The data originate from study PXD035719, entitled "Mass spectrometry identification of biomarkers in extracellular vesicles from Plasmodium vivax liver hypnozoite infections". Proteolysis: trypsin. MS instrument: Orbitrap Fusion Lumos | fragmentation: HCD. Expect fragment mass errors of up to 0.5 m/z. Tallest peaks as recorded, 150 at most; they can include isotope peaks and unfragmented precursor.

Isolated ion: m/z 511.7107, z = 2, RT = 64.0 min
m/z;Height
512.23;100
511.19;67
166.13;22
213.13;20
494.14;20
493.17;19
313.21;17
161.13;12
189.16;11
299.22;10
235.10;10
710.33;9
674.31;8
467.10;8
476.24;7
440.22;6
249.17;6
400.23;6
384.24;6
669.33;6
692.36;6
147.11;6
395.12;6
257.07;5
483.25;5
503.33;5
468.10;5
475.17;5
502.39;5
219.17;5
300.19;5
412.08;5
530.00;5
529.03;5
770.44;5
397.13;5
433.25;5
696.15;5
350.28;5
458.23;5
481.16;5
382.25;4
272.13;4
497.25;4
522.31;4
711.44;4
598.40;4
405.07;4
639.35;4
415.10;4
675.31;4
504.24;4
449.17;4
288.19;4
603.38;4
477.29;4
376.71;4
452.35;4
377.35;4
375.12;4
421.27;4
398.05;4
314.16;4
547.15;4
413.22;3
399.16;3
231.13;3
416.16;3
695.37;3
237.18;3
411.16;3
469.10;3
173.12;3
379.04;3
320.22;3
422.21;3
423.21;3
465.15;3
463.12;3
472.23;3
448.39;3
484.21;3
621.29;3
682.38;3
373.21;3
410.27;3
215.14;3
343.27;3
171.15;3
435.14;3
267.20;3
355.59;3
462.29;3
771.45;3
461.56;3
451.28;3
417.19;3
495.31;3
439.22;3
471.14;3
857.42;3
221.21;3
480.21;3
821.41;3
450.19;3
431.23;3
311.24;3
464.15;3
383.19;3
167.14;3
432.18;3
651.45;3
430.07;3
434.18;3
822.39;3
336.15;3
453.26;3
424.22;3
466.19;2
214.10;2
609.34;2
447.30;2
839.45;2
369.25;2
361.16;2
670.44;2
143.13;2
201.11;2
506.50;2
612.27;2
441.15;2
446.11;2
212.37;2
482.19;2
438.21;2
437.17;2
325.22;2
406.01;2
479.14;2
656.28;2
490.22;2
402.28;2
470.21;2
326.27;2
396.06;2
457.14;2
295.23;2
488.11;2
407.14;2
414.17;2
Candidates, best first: {"TSTADYAM(ox)F": "99%"}
PTMs: oxidation on M8 | Elemental formula: C44H63N9O17S | Calculated monoisotopic mass: 1021.4063 Da | Share of listed intensity explained: 15% | Backbone bonds with an ion: 6 of 8 | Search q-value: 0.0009
Fragment matches:
- 166.13: y1
- 313.21: y2
- 384.24: y3
- 189.16: b2
- 361.16: b4
- 476.24: b5
- 639.35: b6
- 710.33: b7
- 857.42: b8
- 171.15: b2-H2O
- 272.13: b3-H2O
- 458.23: b5-H2O
- 621.29: b6-H2O
- 692.36: b7-H2O
- 161.13: a2
- 711.44: b7 isotope